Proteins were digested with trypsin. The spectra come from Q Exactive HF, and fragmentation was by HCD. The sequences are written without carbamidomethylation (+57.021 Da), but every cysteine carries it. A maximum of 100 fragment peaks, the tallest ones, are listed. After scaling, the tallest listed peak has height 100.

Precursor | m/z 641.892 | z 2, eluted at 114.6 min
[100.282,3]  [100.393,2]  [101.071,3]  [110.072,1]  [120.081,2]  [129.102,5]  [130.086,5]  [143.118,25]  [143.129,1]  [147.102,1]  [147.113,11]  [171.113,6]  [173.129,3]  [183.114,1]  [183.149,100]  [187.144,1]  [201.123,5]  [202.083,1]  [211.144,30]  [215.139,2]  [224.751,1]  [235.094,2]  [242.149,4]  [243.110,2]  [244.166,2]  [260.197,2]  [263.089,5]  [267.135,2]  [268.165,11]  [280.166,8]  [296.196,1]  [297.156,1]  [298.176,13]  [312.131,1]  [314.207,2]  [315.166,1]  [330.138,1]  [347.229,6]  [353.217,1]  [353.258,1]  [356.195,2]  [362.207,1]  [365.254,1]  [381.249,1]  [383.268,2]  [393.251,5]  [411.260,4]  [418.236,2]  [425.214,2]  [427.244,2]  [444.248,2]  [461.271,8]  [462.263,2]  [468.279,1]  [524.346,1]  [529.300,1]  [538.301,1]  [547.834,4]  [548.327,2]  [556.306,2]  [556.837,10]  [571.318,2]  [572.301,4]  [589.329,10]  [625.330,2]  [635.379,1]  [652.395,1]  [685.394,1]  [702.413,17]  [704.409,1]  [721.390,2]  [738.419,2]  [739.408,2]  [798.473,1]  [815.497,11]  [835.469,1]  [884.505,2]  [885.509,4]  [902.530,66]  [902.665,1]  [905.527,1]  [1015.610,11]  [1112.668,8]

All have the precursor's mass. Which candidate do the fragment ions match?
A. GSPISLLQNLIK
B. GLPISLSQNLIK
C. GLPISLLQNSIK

C

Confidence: secure
Peak annotations: imm Q = 101.071 | y1-H2O = 129.102 | y1-NH3 = 130.086 | a2 = 143.118 | y1 = 147.113 | b2 = 171.113 | internal IS-CO = 173.129 | internal IS-H2O = 183.114 | internal LP-CO = 183.149 | internal IS = 201.123 | internal NS = 202.083 | internal LP = 211.144 | internal LQ = 242.149 | internal QN = 243.110 | y2 = 260.197 | b3 = 268.165 | internal PIS-H2O = 280.166 | internal ISL-H2O = 296.196 | internal NSI-H2O = 297.156 | internal PIS = 298.176 | internal QNS-H2O = 312.131 | internal ISL = 314.207 | internal NSI = 315.166 | internal QNS = 330.138 | y3 = 347.229 | internal LQN = 356.195 | b4 = 381.249 | internal LPIS = 411.260 | y4-NH3 = 444.248 | y4 = 461.271 | b5 = 468.279 | internal PISLL = 524.346 | y10-H2O²⁺ = 547.834 | y10-NH3²⁺ = 548.327 | y10²⁺ = 556.837 | y5-H2O = 571.318 | y5-NH3 = 572.301 | y5 = 589.329 | y6-NH3 = 685.394 | y6 = 702.413 | y7-NH3 = 798.473 | y7 = 815.497 | y8-NH3 = 885.509 | y8 = 902.530 | y9 = 1015.610 | y10 = 1112.668